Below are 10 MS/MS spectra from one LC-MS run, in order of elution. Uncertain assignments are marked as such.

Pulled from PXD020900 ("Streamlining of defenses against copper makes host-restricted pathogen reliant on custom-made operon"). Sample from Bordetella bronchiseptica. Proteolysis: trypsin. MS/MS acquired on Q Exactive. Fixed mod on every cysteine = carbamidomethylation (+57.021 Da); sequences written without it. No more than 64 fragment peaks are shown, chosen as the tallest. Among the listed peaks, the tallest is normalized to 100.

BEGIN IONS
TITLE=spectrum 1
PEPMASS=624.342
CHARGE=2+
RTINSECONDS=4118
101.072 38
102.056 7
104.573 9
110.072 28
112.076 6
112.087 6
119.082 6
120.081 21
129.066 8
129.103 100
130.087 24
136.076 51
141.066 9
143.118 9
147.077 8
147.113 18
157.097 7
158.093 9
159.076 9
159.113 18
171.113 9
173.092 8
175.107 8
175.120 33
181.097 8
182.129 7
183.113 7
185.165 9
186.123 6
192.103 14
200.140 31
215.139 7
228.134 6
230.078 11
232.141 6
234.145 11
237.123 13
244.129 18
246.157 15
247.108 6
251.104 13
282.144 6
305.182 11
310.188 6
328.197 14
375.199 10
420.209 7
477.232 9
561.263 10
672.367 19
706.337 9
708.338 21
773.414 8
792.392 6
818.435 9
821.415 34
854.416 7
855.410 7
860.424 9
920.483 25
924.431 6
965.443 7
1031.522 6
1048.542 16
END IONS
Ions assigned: y1 175.120, y2 246.157, y3 375.199, y5 561.263, y6 708.338, y7 821.415, y8 920.483, y9 1048.542, b2 200.140, b3 328.197, y1-NH3 158.093, y9-NH3 1031.522, b2-H2O 182.129, b2-NH3 183.113, b3-H2O 310.188, imm. Q 101.072, imm. E 102.056, imm. R-NH3 112.087, imm. F 120.081
Best hit: AKQVLFADEAR
P(correct): 99%
Molecular formula: C55H90N16O17; Calculated monoisotopic mass: 1246.6670 Da; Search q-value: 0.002; Protein's organism: Bordetella bronchiseptica

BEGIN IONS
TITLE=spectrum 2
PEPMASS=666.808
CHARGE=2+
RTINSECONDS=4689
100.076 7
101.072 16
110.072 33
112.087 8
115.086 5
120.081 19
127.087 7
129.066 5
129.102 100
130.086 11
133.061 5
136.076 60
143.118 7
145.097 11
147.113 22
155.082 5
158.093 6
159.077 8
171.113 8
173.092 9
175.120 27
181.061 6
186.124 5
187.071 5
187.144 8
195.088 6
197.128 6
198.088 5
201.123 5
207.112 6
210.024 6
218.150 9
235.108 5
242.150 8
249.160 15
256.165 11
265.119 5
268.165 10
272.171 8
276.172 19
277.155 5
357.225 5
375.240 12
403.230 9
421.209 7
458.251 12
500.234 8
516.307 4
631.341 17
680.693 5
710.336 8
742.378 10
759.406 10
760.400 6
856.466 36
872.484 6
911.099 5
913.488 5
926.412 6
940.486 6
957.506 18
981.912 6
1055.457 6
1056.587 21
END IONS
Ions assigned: y1 175.120, y2 272.171, y3 458.251, y5 710.336, y7 926.412, y8 1055.457, b2 277.155, y1-NH3 158.093, a2 249.160, imm. H 110.072, imm. R-NH3 112.087, imm. Y 136.076
Best hit: IYESEHDWPR as its M+1 isotope
P(correct): 80%

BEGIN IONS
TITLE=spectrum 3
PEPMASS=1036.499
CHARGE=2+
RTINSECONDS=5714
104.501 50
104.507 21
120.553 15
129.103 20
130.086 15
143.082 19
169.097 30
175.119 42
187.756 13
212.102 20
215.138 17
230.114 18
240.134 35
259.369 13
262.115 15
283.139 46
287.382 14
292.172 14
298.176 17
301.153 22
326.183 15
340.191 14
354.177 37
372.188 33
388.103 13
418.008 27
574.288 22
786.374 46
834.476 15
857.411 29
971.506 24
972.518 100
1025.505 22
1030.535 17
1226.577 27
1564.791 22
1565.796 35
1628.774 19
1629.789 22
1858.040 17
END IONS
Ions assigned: y1 175.119, y7 786.374, y8 857.411, y16 1628.774, b2 143.082, b4 301.153, b5 372.188, y12-CH4SO 1226.577, b4-H2O 283.139, b5-H2O 354.177, internal-AAS-H2O 212.102, internal-AAS 230.114, internal-AAP 240.134, y16 isotope 1629.789
Best hit: AAASAAPAAVSM(ox)QAAPDAEQAR as its M+1 isotope
P(correct): 90%
Molecular formula: C84H139N27O32S; Calculated monoisotopic mass: 2069.9800 Da; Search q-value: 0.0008; Protein's organism: Bordetella bronchiseptica

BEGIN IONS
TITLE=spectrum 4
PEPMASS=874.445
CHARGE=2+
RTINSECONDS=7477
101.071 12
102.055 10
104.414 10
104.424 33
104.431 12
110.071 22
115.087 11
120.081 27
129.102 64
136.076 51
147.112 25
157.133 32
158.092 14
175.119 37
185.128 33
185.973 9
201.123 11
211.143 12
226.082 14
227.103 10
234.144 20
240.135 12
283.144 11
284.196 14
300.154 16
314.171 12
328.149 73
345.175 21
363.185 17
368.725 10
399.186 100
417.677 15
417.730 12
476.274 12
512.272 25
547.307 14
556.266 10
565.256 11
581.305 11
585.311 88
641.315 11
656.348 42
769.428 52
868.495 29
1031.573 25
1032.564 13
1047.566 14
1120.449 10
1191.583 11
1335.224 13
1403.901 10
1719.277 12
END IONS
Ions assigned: y1 175.119, y6 585.311, y7 656.348, y8 769.428, y9 868.495, y10 1031.573, y11 1191.583, b2 185.128, b3 314.171, b5 556.266, y1-NH3 158.092, a2 157.133, internal-APA 240.135, internal-VLA 284.196, imm. Q 101.071, imm. E 102.055, imm. Y 136.076
Best hit: AIENQCYVLAPAQGGR as its M+1 isotope
P(correct): 90%
Molecular formula: C74H119N23O24S; Calculated monoisotopic mass: 1745.8519 Da; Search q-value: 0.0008; Protein's organism: Bordetella bronchiseptica

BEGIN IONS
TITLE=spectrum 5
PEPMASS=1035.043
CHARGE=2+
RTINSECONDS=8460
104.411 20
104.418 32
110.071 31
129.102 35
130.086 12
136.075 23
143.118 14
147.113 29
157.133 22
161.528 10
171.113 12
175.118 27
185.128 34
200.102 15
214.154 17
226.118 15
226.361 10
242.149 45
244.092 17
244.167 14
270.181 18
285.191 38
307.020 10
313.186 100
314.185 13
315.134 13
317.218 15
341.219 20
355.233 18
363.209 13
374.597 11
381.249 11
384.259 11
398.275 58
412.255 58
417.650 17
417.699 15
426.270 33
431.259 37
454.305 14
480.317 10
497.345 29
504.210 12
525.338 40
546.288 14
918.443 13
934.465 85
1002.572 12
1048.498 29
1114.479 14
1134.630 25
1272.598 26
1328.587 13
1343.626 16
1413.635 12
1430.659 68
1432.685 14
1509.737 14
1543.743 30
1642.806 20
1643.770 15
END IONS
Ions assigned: y1 147.113, y3 317.218, y4 431.259, y5 546.288, y8 934.465, y9 1048.498, y11 1272.598, y12 1343.626, y13 1430.659, y14 1543.743, y15 1642.806, b2 185.128, b4 313.186, b5 426.270, b6 525.338, b12 1134.630, y1-H2O 129.102, y1-NH3 130.086, y13-NH3 1413.635, b11-H2O 1002.572, a2 157.133, a4 285.191, a5 398.275, a6 497.345, internal-GI-CO 143.118, internal-GI 171.113, internal-AAG 200.102, internal-AGI 242.149, internal-QD 244.092, internal-GIV 270.181, internal-AGIV 341.219, internal-PYQD 504.210, imm. H 110.071, imm. Y 136.075
Best hit: LAAGIVISASHNPYQDNGIK as its M+1 isotope
P(correct): 98%
Molecular formula: C91H146N26O29; Calculated monoisotopic mass: 2067.0749 Da; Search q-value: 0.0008; Protein's organism: Bordetella bronchiseptica

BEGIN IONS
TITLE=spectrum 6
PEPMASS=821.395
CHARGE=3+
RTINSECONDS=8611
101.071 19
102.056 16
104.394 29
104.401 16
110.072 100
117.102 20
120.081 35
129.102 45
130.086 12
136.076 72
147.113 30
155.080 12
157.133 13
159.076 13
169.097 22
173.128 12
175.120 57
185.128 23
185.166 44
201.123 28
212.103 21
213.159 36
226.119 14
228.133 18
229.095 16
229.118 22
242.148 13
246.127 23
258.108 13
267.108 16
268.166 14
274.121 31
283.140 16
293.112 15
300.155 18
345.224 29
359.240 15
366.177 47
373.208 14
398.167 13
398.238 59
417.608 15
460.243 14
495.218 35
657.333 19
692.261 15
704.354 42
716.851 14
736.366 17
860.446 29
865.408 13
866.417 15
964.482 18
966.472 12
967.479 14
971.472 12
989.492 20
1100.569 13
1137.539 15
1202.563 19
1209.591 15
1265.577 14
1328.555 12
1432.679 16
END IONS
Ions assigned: y1 175.120, y3 345.224, y4 460.243, y8 971.472, b2 229.118, b3 366.177, b4 495.218, b6 736.366, b7 865.408, b8 964.482, y6-CH4SO 657.333, a2 201.123, internal-GAL 242.148, internal-PNA 283.140, internal-PNAD 398.167, imm. Q 101.071, imm. E 102.056, imm. H 110.072, b7 isotope 866.417
Best hit: DIHELQEVPNADGALHM(ox)NDIGR as its M+2 isotope
P(correct): 90%
Molecular formula: C102H162N32O37S; Calculated monoisotopic mass: 2459.1499 Da; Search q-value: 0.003; Protein's organism: Bordetella bronchiseptica

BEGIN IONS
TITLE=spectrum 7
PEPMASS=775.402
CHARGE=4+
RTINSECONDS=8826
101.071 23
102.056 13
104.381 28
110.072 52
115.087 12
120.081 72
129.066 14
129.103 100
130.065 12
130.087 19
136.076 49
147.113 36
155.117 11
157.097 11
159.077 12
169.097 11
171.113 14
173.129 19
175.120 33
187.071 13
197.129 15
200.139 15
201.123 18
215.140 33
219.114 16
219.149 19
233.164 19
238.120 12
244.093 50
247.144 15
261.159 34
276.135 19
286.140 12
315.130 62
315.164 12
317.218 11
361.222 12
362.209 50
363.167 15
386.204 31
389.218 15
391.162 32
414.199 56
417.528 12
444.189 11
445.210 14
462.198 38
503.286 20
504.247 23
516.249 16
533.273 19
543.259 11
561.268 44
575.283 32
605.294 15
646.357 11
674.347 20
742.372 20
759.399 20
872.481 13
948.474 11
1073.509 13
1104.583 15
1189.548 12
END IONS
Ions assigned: y1 147.113, y3 317.218, y5 503.286, y7 759.399, y8 872.481, y18^2+ 948.474, b2 200.139, b12 1104.583, y1-H2O 129.103, y1-NH3 130.087, y7-NH3 742.372, b4-NH3^2+ 169.097, imm. Q 101.071, imm. E 102.056, imm. H 110.072, imm. Y 136.076
Best hit: AKPGTLTYGSAGVGQSN(deam)HLSGELLQQDAGIK
P(correct): 55%
Also possible: AKPGTLTYGSAGVGQSNHLSGELLQQDAGIK as its M+1 isotope [20%]; AKPGTLTYGSAGVGQ(deam)SNHLSGELLQQDAGIK [15%]
Either deamidation, or the instrument picked a heavier isotope.
Protein's organism: Bordetella bronchiseptica

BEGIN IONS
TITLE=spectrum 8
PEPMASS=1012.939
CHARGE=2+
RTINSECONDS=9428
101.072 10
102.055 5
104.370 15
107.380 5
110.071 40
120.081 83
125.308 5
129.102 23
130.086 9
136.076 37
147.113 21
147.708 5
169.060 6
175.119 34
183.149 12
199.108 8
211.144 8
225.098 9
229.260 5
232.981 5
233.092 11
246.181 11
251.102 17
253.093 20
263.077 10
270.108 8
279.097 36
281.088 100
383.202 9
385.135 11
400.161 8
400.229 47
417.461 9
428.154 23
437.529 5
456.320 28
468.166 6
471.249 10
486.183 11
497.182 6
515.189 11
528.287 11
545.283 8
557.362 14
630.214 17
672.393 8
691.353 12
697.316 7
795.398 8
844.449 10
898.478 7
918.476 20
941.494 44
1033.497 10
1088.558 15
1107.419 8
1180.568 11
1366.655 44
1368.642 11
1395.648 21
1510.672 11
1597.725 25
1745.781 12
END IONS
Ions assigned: y1 175.119, y3 400.229, y4 528.287, y5 691.353, y7 918.476, y8 1033.497, y9 1180.568, y12 1395.648, y13 1510.672, y14 1597.725, b2 281.088, b3 428.154, b4 515.189, b5 630.214, b10 1107.419, y3-NH3 383.202, b2-H2O 263.077, b4-H2O 497.182, a2 253.093, a3 400.161, imm. Q 101.072, imm. H 110.071, imm. F 120.081, imm. Y 136.076
Best hit: (fo)-DHFSDGGTFDQVYQPQR
P(correct): 85%
Molecular formula: C88H121N25O31; Calculated monoisotopic mass: 2023.8660 Da; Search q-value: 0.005; Protein's organism: Bordetella bronchiseptica

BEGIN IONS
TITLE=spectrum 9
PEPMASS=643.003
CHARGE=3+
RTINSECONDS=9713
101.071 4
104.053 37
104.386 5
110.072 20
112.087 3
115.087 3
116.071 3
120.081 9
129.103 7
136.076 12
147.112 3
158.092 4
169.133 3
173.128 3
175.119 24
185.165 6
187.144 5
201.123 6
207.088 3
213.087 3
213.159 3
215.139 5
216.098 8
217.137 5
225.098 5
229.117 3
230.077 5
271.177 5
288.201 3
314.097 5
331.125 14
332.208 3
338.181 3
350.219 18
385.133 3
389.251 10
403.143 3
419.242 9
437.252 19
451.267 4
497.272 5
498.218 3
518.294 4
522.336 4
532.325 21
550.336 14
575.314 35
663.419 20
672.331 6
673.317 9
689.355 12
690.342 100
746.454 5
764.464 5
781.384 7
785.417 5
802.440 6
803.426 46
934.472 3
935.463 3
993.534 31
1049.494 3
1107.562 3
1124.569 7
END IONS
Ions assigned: y1 175.119, y2 288.201, y3 389.251, y4 518.294, y5 575.314, y6 690.342, y7 803.426, y8 934.472, y9 1049.494, b2 213.159, b3 350.219, b4 437.252, b5 550.336, b6 663.419, b7 764.464, b9 993.534, b9^2+ 497.272, b10 1124.569, y1-NH3 158.092, y2-NH3 271.177, y6-H2O 672.331, y6-NH3 673.317, y7-H2O 785.417, b4-H2O 419.242, b5-H2O 532.325, b7-H2O 746.454, a2 185.165, a5 522.336, internal-SI-CO 173.128, internal-IT-CO 187.144, internal-SI 201.123, internal-HS-H2O 207.088, internal-IT 215.139, internal-TN 216.098, internal-HS 225.098, internal-LN(deam) 229.117, internal-ND 230.077, internal-TND 331.125, internal-HSI 338.181, internal-N(deam)GET 403.143, internal-HSII 451.267, imm. M 104.053, imm. H 110.072, imm. R-NH3 112.087
Best hit: LVHSIITNDMLN(deam)GETIR
P(correct): 99%
Molecular formula: C82H139N23O28S; Calculated monoisotopic mass: 1925.9881 Da; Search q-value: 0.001; Protein's organism: Bordetella bronchiseptica

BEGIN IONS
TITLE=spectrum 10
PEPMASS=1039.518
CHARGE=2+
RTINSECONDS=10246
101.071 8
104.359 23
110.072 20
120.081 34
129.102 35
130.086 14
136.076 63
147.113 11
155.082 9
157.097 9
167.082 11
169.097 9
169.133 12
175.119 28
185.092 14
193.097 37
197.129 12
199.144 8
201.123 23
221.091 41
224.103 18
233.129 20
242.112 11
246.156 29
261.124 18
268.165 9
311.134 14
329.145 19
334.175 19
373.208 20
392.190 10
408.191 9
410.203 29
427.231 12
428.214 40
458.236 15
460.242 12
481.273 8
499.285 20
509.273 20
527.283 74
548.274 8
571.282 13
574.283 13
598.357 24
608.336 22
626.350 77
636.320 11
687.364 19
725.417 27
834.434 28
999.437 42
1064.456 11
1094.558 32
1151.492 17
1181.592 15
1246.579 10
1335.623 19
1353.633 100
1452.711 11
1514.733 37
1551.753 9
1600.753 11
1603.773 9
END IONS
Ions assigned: y4 427.231, y6 571.282, y10 999.437, y14 1353.633, y15 1452.711, y16 1551.753, b2 197.129, b5 428.214, b6 527.283, b7 626.350, b8 725.417, y14-H2O 1335.623, b5-H2O 410.203, b6-H2O 509.273, b7-H2O 608.336, a2 169.133, a6 499.285, a7 598.357, internal-PSG-H2O 224.103, internal-PSG 242.112, internal-PSGS 329.145, imm. H 110.072
Best hit: VPSGSVVVPGSLPSEDGSHSLA
P(correct): 90%
Molecular formula: C89H144N24O33; Calculated monoisotopic mass: 2077.0328 Da; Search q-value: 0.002; Protein's organism: Bordetella bronchiseptica